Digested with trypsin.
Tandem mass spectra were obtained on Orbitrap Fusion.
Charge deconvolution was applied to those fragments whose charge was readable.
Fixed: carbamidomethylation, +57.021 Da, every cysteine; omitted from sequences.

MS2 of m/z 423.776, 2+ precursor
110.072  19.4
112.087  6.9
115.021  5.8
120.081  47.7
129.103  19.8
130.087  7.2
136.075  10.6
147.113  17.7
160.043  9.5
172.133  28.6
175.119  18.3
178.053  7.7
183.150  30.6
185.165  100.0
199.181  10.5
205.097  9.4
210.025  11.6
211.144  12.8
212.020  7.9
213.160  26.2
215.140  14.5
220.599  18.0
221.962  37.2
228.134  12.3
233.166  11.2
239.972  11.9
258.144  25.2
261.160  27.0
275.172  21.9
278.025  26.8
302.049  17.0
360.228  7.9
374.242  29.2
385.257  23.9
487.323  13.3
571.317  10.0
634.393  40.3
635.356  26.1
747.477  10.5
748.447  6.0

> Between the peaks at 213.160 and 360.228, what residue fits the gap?
The step is 147.068; phenylalanine (F) has residue mass 147.068 and matches it.

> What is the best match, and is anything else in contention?
VLFLVQK (0.99)

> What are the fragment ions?
y1 147.113, y2 275.172, y3 374.242, y4 487.323, y5 634.393, y6 747.477, b2 213.160, b3 360.228, y1-H2O 129.103, y1-NH3 130.087, y2-NH3 258.144, a2 185.165, int(VQ) 228.134, int(LF-CO) 233.166, int(LF) 261.160, immonium F 120.081

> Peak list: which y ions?
y1, y2, y3, y4, y5 and y6.

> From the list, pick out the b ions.
b2 and b3.

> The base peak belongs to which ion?
m/z: 185.165 | Ion: a2 | Description: the first 2 residues (VL), charge 1+, minus CO

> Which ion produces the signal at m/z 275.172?
The peak at m/z 275.172 belongs to y2, i.e. the last 2 residues (QK), charge 1+.